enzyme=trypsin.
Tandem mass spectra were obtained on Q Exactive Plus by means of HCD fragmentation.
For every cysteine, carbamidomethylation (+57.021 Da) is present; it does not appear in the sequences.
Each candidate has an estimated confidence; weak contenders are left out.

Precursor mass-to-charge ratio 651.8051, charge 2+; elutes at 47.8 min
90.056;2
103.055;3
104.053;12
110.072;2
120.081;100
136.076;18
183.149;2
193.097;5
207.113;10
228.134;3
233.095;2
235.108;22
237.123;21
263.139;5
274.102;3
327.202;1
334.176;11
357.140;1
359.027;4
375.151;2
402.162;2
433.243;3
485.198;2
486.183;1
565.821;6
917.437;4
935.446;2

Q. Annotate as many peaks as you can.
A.
| m/z | ion |
|---|---|
| 90.06 | y1 +A |
| 237.12 | y2 +F |
| 235.11 | b2 +AY |
| 334.18 | b3 +V |
| 433.24 | b4 +V |
| 935.45 | b9 |
| 917.44 | b9-H2O |
| 207.11 | a2 |
| 228.13 | int. VQ |
| 233.10 | int. TM |
| 263.14 | int. YV |
| 274.10 | int. TGD |
| 327.20 | int. VVQ |
| 375.15 | int. TGDT |
| 402.16 | int. QTGD |
| 104.05 | immonium M |
| 120.08 | immonium F |
| 136.08 | immonium Y |

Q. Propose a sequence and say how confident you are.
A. AYVVQTGDTMFA 0.99

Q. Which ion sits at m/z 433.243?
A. The ion b4 gives the peak at m/z 433.243; it corresponds to the first 4 residues (AYVV), charge 1+.

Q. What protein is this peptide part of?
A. Cell division protein DipM (dipM, A0A0H3C9Q9), residues 172 to 183.

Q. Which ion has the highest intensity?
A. The peak at m/z 120.081 is immonium F: the immonium ion of phenylalanine.